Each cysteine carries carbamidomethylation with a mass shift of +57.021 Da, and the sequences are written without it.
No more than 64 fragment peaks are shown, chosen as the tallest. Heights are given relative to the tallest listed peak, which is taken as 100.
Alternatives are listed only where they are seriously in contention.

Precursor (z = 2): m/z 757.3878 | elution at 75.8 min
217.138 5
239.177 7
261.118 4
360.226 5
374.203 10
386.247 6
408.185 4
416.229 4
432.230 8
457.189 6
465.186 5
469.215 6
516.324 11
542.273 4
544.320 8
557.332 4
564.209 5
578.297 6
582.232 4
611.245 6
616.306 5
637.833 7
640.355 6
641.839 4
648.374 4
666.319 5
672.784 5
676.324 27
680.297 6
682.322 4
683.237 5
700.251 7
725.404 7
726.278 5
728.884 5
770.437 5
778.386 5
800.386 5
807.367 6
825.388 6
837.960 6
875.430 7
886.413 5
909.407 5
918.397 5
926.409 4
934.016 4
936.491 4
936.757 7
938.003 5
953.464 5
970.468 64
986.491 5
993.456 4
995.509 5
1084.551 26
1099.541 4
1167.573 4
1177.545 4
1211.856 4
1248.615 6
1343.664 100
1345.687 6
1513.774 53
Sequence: GLPYIFFSDNVNK
Est. probability: 0.99
Precursor mass error: -0.2 ppm
Intensity explained: 47%
Cleavages seen: 6 of 12
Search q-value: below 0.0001
From protein: Ribonucleoside-diphosphate reductase, alpha chain (BKM63_19655, A0A1J7BNB6)
Location: 235-247
Order not shown by the fragments: P3-Y4, S8-N10, V11-K13
Assignments: 360.226 is y3 +VNK | 676.324 is y6 +SDN | 970.468 is y8 +FF | 542.273 is y9^2 +I | 1343.664 is y11 +PY | 728.884 is y12^2 +L | 544.320 is b5 | 516.324 is a5 | 1513.774 is parent

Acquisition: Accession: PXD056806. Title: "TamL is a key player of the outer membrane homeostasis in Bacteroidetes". The sample was taken from Flavobacterium johnsoniae. Sample details: medium: CYE medium. Digest: trypsin. Data acquired on timsTOF Pro.